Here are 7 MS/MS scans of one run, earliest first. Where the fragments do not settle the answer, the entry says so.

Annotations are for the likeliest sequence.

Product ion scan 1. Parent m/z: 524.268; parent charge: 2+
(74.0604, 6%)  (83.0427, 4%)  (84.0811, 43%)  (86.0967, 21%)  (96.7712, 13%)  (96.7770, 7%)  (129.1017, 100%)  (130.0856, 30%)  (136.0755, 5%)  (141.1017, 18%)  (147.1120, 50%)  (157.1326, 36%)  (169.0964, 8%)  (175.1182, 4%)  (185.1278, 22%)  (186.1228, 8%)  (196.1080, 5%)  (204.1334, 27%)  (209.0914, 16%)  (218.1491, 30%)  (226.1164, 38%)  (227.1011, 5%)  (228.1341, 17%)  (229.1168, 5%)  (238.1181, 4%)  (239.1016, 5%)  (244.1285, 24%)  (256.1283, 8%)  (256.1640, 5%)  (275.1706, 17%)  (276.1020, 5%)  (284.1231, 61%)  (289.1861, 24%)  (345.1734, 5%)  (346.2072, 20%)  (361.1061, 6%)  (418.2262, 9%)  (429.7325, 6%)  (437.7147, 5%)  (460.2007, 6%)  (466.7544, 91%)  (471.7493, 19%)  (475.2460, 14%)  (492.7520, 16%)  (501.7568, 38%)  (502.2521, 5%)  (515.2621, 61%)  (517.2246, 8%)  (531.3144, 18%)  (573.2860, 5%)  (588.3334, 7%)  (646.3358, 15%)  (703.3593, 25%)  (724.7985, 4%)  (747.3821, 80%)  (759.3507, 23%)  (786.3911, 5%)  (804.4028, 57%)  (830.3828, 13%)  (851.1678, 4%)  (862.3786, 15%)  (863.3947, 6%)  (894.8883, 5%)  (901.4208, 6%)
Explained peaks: 147.1120: y1, 218.1491: y2, 289.1861: y3, 475.2460: y4, 588.3334: y5, 703.3593: y6, 804.4028: y7, 466.7544: y8²⁺, 244.1285: b2, 345.1734: b3, 460.2007: b4, 573.2860: b5, 759.3507: b6, 830.3828: b7, 901.4208: b8, 129.1017: y1-H2O, 130.0856: y1-NH3, 786.3911: y7-H2O, 226.1164: b2-H2O, 227.1011: b2-NH3, 515.2621: prec-H2O²⁺, 229.1168: int(DI), 74.0604: Imm-T, 84.0811: Imm-K-NH3, 86.0967: Imm-L/I
Leading candidate: DKTDIE[Carbamidomethyl]AAK
Confidence: likely
Also possible: DKTD[Carbamidomethyl]IEAAK [long shot]
The peaks do not settle the modification site.
Measured neutral mass: 1046.521 Da

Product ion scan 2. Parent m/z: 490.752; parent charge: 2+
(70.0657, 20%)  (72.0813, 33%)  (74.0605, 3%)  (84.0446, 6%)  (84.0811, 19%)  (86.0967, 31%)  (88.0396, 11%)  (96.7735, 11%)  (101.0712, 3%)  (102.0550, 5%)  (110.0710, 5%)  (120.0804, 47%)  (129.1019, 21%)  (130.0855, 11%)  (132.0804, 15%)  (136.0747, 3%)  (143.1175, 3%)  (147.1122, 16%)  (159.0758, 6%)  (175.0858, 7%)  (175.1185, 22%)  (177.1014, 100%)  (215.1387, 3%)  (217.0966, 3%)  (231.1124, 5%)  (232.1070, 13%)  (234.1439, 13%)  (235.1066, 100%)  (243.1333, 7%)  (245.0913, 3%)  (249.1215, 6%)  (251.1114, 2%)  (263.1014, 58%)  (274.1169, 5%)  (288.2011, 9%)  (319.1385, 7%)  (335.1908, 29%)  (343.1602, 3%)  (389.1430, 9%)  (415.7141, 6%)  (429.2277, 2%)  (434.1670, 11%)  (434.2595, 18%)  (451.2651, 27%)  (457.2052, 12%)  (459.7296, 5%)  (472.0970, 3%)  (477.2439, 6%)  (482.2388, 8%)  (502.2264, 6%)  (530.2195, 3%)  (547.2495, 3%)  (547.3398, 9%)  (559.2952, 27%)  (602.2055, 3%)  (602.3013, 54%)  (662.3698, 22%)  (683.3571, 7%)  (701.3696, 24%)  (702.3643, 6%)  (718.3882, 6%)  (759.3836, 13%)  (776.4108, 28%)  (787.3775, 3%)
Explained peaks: 147.1122: y1, 234.1439: y2, 335.1908: y3, 434.2595: y4, 547.3398: y5, 662.3698: y6, 776.4108: y7, 319.1385: b2, 434.1670: b3, 547.2495: b4, 129.1019: y1-H2O, 130.0855: y1-NH3, 759.3836: y7-NH3, 530.2195: b4-NH3, 177.1014: a1, 482.2388: prec-NH3²⁺, 343.1602: int(NDL), 72.0813: Imm-V, 74.0605: Imm-T, 84.0811: Imm-K-NH3, 86.0967: Imm-L/I, 88.0396: Imm-D, 120.0804: Imm-F
Leading candidate: [Carbamidomethyl]-FNDLVTSK
Confidence: very likely
Elemental formula: C43H69N11O15; Backbone bonds with an ion: 7 of 7; Measured neutral mass: 979.489 Da; Order taken from the database: none

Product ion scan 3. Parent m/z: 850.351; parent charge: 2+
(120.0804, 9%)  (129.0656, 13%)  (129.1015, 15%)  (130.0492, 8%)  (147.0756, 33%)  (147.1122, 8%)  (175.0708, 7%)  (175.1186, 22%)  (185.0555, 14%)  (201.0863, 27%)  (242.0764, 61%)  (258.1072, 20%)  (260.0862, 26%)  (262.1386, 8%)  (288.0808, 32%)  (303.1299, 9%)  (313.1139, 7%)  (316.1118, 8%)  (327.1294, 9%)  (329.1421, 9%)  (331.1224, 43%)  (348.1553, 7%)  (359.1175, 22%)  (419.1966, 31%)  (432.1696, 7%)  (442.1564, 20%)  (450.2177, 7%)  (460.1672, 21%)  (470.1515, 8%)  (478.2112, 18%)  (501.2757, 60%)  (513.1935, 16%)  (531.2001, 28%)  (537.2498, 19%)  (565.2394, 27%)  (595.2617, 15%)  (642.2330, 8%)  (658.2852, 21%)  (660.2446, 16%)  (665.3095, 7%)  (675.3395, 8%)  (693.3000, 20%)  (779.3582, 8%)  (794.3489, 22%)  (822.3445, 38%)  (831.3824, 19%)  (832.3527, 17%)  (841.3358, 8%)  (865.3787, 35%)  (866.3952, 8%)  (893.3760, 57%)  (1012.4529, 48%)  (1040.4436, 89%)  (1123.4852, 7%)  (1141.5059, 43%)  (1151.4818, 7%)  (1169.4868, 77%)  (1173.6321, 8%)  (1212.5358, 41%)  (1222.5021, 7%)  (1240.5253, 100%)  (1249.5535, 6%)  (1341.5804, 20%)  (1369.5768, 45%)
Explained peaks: 147.1122: y1, 262.1386: y2, 478.2112: y4, 565.2394: y5, 693.3000: y6, 822.3445: y7, 893.3760: y8, 1040.4436: y9, 1169.4868: y10, 1240.5253: y11, 1369.5768: y12, 260.0862: b3, 331.1224: b4, 460.1672: b5, 531.2001: b6, 660.2446: b7, 129.1015: y1-H2O, 1151.4818: y10-H2O, 185.0555: b2-H2O, 242.0764: b3-H2O, 313.1139: b4-H2O, 442.1564: b5-H2O, 513.1935: b6-H2O, 642.2330: b7-H2O, 175.0708: a2, 303.1299: a4, 432.1696: a5, 841.3358: prec-H2O²⁺, 129.0656: int(GA), 201.0863: int(AE), 258.1072: int(EQ), 329.1421: int(AEQ), 348.1553: int(AEF), 120.0804: Imm-F
Leading candidate: DSGAEAEFAEQSSES[Formyl]K
Confidence: very likely
Elemental formula: C68H102N18O33; Backbone bonds with an ion: 12 of 15; Measured neutral mass: 1698.687 Da; Order taken from the database: D1-G3, S13-E14

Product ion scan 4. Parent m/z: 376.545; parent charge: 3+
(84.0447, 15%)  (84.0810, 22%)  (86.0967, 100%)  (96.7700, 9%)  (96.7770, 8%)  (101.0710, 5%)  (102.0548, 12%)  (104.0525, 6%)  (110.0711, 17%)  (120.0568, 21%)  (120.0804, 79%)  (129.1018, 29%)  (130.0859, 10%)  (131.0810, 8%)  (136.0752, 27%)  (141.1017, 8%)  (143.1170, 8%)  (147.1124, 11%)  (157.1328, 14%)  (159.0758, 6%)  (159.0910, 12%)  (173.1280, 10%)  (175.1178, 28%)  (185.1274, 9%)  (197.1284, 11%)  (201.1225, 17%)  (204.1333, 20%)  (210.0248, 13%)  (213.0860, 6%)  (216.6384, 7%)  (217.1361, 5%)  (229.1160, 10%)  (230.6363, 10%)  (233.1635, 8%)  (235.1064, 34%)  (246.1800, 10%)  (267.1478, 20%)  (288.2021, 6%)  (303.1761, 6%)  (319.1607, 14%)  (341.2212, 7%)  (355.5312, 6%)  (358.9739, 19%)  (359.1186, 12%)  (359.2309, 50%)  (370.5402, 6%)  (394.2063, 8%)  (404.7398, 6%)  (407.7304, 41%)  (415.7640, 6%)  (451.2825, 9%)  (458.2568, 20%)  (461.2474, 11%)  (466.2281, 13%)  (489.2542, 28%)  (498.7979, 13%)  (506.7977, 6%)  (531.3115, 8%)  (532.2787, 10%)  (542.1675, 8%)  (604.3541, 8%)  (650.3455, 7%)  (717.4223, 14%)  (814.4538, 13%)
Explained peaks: 147.1124: y1, 319.1607: y2, 466.2281: y3, 650.3455: y5, 394.2063: y6²⁺, 341.2212: b3, 129.1018: y1-H2O, 130.0859: y1-NH3, 461.2474: b4-NH3, 230.6363: b4-H2O²⁺, 532.2787: b5-NH3, 101.0710: a1, 370.5402: prec-H2O³⁺, 84.0447: Imm-Q-NH3, 84.0810: Imm-K-NH3, 86.0967: Imm-L/I, 110.0711: Imm-H, 120.0804: Imm-F
Leading candidate: QLVHALFD[Carbamidomethyl]K
Confidence: likely
Measured neutral mass: 1126.613 Da

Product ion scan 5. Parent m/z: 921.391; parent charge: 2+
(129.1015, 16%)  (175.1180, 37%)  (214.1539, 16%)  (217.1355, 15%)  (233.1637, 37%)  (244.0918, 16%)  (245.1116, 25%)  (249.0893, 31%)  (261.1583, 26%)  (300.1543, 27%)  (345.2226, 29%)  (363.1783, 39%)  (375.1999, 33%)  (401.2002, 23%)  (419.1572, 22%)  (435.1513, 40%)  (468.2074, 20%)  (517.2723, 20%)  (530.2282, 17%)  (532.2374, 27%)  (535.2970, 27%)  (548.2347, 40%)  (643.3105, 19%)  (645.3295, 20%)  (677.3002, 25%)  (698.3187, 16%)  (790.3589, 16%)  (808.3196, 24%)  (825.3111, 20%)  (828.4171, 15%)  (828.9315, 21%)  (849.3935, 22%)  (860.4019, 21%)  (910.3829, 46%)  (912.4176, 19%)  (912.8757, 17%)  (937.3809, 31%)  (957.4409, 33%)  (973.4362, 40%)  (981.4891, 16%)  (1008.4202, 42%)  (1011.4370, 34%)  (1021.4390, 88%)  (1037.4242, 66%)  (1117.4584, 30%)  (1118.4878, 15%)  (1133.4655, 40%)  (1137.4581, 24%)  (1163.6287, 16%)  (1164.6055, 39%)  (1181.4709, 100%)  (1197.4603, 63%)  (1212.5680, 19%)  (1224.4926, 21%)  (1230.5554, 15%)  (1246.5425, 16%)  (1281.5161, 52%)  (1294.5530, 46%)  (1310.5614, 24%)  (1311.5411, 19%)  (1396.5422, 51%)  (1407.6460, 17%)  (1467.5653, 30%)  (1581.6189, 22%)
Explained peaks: 175.1180: y1, 345.2226: y3, 517.2723: y5, 677.3002: y6, 937.3809: y8, 1008.4202: y9, 1137.4581: y10, 1224.4926: y11, 1281.5161: y12, 1396.5422: y13, 1467.5653: y14, 1581.6189: y15, 261.1583: b2, 375.1999: b3, 233.1637: a2, 912.8757: prec-NH3²⁺, 244.0918: int(ADG)
Leading candidate: IFNADGSEAEMC[Carbamidomethyl]GN[Deamidated]GIR
Confidence: near certain
Elemental formula: C74H116N22O29S2; Backbone bonds with an ion: 12 of 16; Measured neutral mass: 1840.767 Da; Order taken from the database: I1-F2, E10-M11, G13-N14, G15-I16

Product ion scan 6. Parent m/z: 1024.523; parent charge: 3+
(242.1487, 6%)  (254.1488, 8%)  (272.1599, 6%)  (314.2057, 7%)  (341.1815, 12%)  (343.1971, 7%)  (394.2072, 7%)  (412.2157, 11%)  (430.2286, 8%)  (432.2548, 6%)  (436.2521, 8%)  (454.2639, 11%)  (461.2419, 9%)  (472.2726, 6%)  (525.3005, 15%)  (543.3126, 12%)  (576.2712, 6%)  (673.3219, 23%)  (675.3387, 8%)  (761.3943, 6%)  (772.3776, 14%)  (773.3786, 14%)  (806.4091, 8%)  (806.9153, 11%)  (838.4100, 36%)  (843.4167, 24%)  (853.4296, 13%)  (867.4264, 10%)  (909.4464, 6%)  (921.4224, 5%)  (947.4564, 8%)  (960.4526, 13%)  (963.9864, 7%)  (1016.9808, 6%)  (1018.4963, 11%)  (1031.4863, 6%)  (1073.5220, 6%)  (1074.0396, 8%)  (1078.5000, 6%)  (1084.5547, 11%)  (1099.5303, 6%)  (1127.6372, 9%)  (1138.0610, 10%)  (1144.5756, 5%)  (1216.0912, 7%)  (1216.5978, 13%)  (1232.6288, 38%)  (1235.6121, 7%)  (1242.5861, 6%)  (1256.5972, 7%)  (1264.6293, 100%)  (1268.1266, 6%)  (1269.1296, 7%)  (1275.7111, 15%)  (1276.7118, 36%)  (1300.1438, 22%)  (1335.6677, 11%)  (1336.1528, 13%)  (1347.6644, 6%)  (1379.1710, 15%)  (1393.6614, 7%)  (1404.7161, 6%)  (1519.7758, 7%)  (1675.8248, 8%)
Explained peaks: 432.2548: y4, 1675.8248: y15, 838.4100: y15²⁺, 960.4526: y17²⁺, 1016.9808: y18²⁺, 1073.5220: y19²⁺, 1138.0610: y20²⁺, 1216.0912: y22²⁺, 1264.6293: y23²⁺, 1300.1438: y24²⁺, 1335.6677: y25²⁺, 1379.1710: y26²⁺, 314.2057: b3, 472.2726: b5, 543.3126: b6, 806.4091: y15-CH4SO²⁺, 1232.6288: y23-CH4SO²⁺, 454.2639: b5-H2O, 525.3005: b6-H2O, 1018.4963: prec-NH3³⁺, 254.1488: int(PGV), 272.1599: int(LSA), 343.1971: int(LSAA), 806.9153: y15-CH4SO²⁺ isotope, 1216.5978: y22²⁺ isotope
Leading candidate: SLLSAAPGVELIEDPATNRFPM[Oxidation]PTDVTGR isolated at M+1
Confidence: very likely
Elemental formula: C133H216N36O45S; Backbone bonds with an ion: 11 of 28; Measured neutral mass: 3070.547 Da (M+1 peak); Order taken from the database: S1-L3, G8-V9, E13-D14, P15-D25, V26-R29

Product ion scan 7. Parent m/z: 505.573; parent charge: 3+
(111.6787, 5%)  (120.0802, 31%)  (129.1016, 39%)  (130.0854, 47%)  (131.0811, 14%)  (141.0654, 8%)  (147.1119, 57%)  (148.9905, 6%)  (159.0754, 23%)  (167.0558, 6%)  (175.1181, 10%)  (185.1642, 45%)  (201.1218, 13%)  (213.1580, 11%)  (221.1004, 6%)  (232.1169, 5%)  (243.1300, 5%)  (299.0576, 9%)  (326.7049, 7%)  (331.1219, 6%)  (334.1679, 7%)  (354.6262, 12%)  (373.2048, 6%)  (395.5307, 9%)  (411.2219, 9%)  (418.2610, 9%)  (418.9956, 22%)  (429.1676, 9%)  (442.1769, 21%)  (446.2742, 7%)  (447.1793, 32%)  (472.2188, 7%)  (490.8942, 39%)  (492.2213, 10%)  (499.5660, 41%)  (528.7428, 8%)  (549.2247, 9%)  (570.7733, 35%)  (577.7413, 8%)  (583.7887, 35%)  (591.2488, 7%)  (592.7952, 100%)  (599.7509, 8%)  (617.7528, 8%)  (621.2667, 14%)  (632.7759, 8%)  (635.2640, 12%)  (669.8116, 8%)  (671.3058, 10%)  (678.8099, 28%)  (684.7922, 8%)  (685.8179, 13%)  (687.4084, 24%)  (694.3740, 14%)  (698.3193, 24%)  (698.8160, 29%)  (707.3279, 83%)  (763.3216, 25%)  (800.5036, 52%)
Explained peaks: 147.1119: y1, 418.2610: y4, 694.3740: y6, 592.7952: y10²⁺, 678.8099: y12²⁺, 707.3279: y13²⁺, 159.0754: b2, 331.1219: b4, 129.1016: y1-H2O, 130.0854: y1-NH3, 201.1218: y4-NH3²⁺, 583.7887: y10-H2O²⁺, 669.8116: y12-H2O²⁺, 698.3193: y13-H2O²⁺, 698.8160: y13-NH3²⁺, 141.0654: b2-H2O, 131.0811: a2, 499.5660: prec-H2O³⁺, 120.0802: Imm-F
Leading candidate: TGGDPLELFETAVK with a calcium ion in place of two protons (+37.947 Da); the site is not settled
Confidence: toss-up
Measured neutral mass: 1513.697 Da

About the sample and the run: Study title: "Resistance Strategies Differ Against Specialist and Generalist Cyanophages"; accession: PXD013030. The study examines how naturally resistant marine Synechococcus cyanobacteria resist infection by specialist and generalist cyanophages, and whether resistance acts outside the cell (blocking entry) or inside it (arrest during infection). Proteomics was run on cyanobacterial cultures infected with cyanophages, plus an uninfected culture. Recorded for this sample: organism: Synechococcus; treatment: cyanophage infection. The enzyme used for digestion was trypsin. The spectra come from Q Exactive, and fragmentation was by HCD.